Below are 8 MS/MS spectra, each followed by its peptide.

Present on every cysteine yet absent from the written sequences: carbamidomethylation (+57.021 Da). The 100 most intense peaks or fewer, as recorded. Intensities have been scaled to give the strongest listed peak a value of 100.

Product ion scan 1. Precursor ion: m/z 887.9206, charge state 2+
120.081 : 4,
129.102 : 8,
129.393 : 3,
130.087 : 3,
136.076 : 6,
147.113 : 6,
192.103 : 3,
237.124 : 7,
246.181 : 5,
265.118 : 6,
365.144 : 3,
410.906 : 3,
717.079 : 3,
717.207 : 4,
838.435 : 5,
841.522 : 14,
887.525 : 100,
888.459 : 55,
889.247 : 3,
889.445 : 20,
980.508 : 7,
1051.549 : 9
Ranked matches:
- YTSDGEAAAAKEGMFVK (fairly confident, 90%)
Monoisotopic mass: 1773.8244 Da; Bonds covered: 6 of 16; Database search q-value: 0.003; Organism: Brachypodium distachyon
Identified fragments: 120.081 = imm. F | 129.102 = y1-H2O | 130.087 = y1-NH3 | 136.076 = imm. Y | 147.113 = y1 | 237.124 = a2 | 246.181 = y2 | 265.118 = b2 | 838.435 = y7 | 980.508 = y9 | 1051.549 = y10

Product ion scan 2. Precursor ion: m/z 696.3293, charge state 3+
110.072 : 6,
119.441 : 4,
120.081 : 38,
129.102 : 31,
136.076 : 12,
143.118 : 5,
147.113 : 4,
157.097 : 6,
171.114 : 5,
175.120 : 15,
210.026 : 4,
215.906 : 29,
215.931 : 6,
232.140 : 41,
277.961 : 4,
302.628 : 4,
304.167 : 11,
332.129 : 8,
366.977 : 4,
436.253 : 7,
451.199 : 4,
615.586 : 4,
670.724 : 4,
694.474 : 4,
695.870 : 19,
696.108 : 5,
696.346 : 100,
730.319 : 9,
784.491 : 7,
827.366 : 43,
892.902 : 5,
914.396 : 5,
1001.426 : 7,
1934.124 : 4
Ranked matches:
- VGFVFREHNSSPGYYDGR (fairly confident, 90%)
Monoisotopic mass: 2085.9657 Da; Bonds covered: 8 of 17; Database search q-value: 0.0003
Identified fragments: 110.072 = imm. H | 120.081 = imm. F | 129.102 = a2 | 136.076 = imm. Y | 157.097 = b2 | 175.120 = y1 | 232.140 = y2 | 304.167 = b3 | 730.319 = y6 | 827.366 = y7 | 914.396 = y8 | 1001.426 = y9

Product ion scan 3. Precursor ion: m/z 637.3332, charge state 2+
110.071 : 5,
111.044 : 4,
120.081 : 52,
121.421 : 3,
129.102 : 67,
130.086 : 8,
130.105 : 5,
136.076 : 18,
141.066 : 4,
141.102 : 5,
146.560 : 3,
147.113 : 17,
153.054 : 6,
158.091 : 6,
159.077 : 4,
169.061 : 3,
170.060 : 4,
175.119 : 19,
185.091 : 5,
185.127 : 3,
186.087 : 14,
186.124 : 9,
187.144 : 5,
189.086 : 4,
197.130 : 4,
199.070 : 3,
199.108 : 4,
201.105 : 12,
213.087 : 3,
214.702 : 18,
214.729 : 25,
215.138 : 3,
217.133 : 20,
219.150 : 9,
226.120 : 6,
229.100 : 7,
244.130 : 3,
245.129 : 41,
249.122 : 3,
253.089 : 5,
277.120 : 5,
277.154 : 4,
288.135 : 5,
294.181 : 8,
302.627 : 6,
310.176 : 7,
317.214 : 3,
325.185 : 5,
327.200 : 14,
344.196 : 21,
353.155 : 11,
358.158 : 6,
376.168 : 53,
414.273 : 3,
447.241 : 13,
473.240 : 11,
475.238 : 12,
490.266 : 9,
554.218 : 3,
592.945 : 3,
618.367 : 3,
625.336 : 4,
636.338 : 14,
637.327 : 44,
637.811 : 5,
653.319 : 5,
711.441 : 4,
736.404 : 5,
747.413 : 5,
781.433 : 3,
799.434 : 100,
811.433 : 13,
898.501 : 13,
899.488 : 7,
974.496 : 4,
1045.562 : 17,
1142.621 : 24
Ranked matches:
- MPFVPTKYYK (confident, 99%)
Monoisotopic mass: 1272.6577 Da; Bonds covered: 7 of 9; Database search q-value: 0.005; Organism: Brachypodium distachyon
Identified fragments: 120.081 = imm. F | 129.102 = y1-H2O | 130.086 = y1-NH3 | 130.105 = y1-H2O 13C | 136.076 = imm. Y | 147.113 = y1 | 197.130 = internal-VP | 199.108 = internal-PT | 201.105 = a2 | 217.133 = internal-PF-CO | 229.100 = b2 | 245.129 = internal-PF | 310.176 = y2 | 327.200 = internal-PTK | 344.196 = internal-PFV | 358.158 = b3-H2O | 376.168 = b3 | 447.241 = a4 | 473.240 = y3 | 475.238 = b4 | 490.266 = internal-PTKY | 799.434 = y6 | 898.501 = y7 | 1045.562 = y8 | 1142.621 = y9

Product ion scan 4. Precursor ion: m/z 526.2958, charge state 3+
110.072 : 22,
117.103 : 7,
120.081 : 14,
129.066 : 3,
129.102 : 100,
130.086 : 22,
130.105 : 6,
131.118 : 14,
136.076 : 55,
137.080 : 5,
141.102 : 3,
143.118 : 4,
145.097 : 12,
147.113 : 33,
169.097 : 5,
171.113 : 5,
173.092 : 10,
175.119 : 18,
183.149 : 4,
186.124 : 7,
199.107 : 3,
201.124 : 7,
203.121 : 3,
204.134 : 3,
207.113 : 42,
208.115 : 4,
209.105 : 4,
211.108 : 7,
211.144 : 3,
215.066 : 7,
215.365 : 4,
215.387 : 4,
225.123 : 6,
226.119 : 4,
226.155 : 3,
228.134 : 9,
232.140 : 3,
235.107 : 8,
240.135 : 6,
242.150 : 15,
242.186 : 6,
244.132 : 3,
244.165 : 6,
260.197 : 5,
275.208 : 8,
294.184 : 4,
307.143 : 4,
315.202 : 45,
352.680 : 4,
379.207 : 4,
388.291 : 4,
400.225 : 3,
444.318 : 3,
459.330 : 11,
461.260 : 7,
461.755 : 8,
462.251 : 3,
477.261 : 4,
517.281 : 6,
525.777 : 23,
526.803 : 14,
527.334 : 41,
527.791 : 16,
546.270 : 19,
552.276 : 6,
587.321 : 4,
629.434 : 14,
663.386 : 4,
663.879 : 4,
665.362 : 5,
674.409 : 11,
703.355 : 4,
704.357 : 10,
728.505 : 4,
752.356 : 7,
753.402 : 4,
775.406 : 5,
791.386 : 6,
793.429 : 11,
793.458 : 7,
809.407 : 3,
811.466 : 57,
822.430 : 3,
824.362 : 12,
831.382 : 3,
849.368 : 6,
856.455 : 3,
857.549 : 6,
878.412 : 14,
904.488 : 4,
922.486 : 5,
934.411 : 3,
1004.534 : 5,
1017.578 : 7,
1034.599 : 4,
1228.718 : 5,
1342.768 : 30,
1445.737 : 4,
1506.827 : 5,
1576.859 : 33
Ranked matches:
- AYNNEKEVGLALKK (confident, 99%)
Monoisotopic mass: 1575.8621 Da; Bonds covered: 9 of 13; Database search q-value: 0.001; Organism: Brachypodium distachyon
Identified fragments: 129.102 = y1-H2O | 130.086 = y1-NH3 | 130.105 = y1-H2O 13C | 136.076 = imm. Y | 137.080 = imm. Y 13C | 147.113 = y1 | 207.113 = a2 | 208.115 = a2 13C | 235.107 = b2 | 242.150 = internal-GLA | 275.208 = y2 | 388.291 = y3 | 459.330 = y4 | 629.434 = y6 | 663.386 = y12-NH3++ | 728.505 = y7 | 849.368 = b7 | 857.549 = y8 | 1228.718 = y11 | 1342.768 = y12 | 1576.859 = p

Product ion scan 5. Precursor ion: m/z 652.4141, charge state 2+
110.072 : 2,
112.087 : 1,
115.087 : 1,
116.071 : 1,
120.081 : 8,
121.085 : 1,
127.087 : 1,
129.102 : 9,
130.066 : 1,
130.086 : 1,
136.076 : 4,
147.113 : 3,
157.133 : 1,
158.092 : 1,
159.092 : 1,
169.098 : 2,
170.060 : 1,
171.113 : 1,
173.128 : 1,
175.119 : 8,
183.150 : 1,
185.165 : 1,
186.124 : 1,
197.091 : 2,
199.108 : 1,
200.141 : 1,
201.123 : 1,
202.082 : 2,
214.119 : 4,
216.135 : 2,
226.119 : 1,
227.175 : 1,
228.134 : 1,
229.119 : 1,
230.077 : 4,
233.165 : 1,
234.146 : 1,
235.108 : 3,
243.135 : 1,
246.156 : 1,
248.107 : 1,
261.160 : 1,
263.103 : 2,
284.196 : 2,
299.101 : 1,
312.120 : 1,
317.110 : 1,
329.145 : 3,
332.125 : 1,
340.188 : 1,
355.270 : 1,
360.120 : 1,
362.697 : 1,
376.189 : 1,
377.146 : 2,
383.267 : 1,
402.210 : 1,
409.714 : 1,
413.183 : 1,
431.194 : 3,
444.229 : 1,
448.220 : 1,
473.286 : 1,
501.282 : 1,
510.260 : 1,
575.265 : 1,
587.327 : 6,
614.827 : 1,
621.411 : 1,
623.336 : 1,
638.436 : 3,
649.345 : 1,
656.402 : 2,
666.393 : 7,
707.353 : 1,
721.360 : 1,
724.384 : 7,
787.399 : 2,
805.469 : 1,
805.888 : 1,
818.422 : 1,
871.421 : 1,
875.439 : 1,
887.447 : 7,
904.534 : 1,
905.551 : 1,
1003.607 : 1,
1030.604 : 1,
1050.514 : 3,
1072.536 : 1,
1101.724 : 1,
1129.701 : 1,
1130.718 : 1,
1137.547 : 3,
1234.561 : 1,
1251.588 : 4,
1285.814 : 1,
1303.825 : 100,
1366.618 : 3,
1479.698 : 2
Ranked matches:
- LGIVVRPPPSLR (fairly confident, 90%)
Monoisotopic mass: 1302.8136 Da; Bonds covered: 5 of 11; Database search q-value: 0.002; Organism: Brachypodium distachyon
Identified fragments: 112.087 = imm. R-NH3 | 158.092 = y1-NH3 | 171.113 = b2 | 175.119 = y1 | 284.196 = b3 | 355.270 = a4 | 383.267 = b4 | 621.411 = b6-NH3 | 638.436 = b6 | 666.393 = y6 | 805.469 = y7-NH3 | 904.534 = y8-NH3 | 1003.607 = y9-NH3 | 1129.701 = b11 | 1303.825 = p

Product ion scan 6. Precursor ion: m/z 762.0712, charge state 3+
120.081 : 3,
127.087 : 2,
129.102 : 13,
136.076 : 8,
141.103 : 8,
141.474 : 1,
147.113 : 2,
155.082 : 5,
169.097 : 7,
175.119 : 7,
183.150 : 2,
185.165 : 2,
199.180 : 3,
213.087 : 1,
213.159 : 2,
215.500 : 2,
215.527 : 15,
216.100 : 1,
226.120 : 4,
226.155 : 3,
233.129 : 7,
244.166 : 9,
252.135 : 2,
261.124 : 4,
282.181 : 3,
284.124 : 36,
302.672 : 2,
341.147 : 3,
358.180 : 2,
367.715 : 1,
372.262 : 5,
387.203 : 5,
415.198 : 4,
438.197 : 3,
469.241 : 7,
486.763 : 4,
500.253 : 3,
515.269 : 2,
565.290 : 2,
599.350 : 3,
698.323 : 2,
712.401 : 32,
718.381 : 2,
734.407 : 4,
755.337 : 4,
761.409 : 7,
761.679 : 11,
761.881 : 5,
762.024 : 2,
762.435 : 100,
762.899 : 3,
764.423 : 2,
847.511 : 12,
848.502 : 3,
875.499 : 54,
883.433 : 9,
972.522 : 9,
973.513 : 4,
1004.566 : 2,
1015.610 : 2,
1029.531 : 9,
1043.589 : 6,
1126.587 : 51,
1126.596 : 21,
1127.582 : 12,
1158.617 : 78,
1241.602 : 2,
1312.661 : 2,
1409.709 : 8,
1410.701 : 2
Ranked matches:
- LRVETYIPADPGPYPQDKPK (confident, 99%)
Monoisotopic mass: 2283.1899 Da; Bonds covered: 11 of 19; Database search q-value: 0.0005; Organism: Brachypodium distachyon
Identified fragments: 127.087 = b2-NH3++ | 129.102 = y1-H2O | 136.076 = imm. Y | 141.103 = internal-PA-CO | 147.113 = y1 | 155.082 = internal-PG | 169.097 = internal-PA | 213.087 = internal-DP | 226.120 = internal-PQ | 226.155 = y2-H2O | 233.129 = internal-PY-CO | 244.166 = y2 | 252.135 = internal-PGP | 261.124 = internal-PY | 282.181 = internal-IPA | 284.124 = internal-PAD | 341.147 = internal-PQD | 372.262 = y3 | 415.198 = internal-PGPY | 438.197 = internal-PADPG | 469.241 = internal-PQDK | 486.763 = y8++ | 515.269 = y9++ | 599.350 = b5 | 712.401 = y6 | 875.499 = b7 | 972.522 = y8 | 1029.531 = y9 | 1043.589 = b9 | 1126.587 = y10 | 1127.582 = y10 13C | 1158.617 = b10 | 1241.602 = y11 | 1312.661 = y12 | 1409.709 = y13 | 1410.701 = y13 13C

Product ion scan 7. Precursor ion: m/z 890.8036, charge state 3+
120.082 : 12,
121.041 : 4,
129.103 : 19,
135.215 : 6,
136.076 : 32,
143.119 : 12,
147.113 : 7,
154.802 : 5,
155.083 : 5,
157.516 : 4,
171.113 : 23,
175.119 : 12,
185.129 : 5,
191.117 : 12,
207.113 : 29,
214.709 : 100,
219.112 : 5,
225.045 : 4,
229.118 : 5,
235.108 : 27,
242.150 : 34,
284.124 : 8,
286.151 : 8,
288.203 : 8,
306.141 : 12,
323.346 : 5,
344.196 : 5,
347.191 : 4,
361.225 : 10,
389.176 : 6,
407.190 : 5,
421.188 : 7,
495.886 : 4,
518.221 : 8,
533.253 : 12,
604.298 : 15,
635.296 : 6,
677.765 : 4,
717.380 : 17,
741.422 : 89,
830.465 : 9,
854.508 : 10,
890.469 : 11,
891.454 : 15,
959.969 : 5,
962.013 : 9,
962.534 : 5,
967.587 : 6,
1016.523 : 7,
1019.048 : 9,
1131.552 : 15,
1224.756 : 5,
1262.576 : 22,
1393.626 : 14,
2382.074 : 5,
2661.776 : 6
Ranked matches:
- AYATEVLSDGPLDNEKLIPLNELR (fairly confident, 90%)
Monoisotopic mass: 2669.3912 Da; Bonds covered: 10 of 23; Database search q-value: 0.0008; Organism: Brachypodium distachyon
Identified fragments: 136.076 = imm. Y | 175.119 = y1 | 207.113 = a2 | 235.108 = b2 | 288.203 = y2 | 306.141 = b3 | 389.176 = b4-H2O | 407.190 = b4 | 518.221 = b5-H2O | 635.296 = b6 | 741.422 = y6 | 854.508 = y7 | 962.013 = y17++ | 967.587 = y8

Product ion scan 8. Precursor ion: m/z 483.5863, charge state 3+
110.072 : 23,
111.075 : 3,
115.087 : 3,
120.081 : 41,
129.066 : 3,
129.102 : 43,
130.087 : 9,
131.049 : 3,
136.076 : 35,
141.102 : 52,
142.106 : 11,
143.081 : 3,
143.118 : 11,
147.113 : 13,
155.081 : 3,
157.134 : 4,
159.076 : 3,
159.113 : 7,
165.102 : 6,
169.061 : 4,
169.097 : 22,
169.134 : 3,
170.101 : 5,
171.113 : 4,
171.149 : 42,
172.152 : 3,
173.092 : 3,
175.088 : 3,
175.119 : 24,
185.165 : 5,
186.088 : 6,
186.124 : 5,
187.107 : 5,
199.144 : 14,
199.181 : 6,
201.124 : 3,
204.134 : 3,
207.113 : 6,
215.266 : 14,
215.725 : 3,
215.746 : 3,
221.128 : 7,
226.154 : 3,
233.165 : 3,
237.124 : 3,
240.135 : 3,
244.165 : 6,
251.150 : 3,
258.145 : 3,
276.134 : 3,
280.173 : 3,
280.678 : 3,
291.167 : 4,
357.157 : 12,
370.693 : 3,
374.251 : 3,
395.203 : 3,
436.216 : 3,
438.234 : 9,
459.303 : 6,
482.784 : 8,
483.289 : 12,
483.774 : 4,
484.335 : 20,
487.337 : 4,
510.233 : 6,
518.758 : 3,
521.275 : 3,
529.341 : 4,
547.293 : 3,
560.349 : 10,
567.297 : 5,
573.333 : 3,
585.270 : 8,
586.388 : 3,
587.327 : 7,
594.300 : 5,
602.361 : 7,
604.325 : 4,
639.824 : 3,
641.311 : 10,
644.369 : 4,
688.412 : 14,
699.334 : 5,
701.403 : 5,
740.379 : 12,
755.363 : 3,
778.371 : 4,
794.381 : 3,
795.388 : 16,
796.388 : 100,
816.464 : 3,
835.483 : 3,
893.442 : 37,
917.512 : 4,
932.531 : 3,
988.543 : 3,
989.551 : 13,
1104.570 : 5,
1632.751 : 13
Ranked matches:
- FQGQATDVDIARK (fairly confident, 90%)
Monoisotopic mass: 1447.7419 Da; Bonds covered: 8 of 12; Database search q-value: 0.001; Organism: Brachypodium distachyon
Identified fragments: 120.081 = imm. F | 129.102 = y1-H2O | 130.087 = y1-NH3 | 147.113 = y1 | 276.134 = b2 | 374.251 = y3 | 487.337 = y4 | 602.361 = y5 | 816.464 = y7 | 917.512 = y8 | 988.543 = y9

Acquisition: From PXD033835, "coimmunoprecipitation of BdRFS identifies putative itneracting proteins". The sample was sourced from Brachypodium distachyon. The protease here was trypsin. Acquired on Q Exactive HF. These are deconvoluted peaks, so an ion of higher charge, the precursor included, can appear at its 1+ m/z.